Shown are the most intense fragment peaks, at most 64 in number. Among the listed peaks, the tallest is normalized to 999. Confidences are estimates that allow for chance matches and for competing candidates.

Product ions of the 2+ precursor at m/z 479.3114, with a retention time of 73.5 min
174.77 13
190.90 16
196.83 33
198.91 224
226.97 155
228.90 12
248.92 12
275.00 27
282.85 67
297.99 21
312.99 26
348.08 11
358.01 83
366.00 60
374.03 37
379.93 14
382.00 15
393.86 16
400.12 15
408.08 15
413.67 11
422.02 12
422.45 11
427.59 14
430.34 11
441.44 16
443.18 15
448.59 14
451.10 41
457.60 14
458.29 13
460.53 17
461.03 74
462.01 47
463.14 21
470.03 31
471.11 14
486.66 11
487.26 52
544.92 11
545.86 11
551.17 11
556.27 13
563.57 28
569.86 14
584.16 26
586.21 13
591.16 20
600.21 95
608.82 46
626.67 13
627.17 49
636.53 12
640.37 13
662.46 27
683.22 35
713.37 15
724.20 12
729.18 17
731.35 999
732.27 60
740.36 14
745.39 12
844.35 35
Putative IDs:
#1 IIMLLVGAK, 99%
Molecular formula: C45H84N10O10S
Mass error: -1.1 ppm
Matched intensity: 65%
Precursor neutral mass: 956.608 Da
Interpreted peaks: 198.91 (a(2)), 226.97 (b(2)), 275.00 (y(3)), 358.01 (b(3)), 366.00 (y(7)^2), 374.03 (y(4)), 487.26 (y(5)), 584.16 (b(5)), 600.21 (y(6)), 683.22 (b(6)), 731.35 (y(7)), 732.27 (y(7) M+1), 844.35 (y(8))

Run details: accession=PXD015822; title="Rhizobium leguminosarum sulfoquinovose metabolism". The sample was sourced from Rhizobium cf. leguminosarum. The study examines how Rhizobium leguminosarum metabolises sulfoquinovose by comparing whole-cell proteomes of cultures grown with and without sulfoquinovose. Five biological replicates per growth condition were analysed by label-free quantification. The sample: material: whole cell lysate; treatment: sulfoquinovose. The proteins were cleaved with trypsin. The instrument in this experiment was LTQ Orbitrap Elite; ions were fragmented by CID. MS2 resolution: low (0.5 m/z tolerance).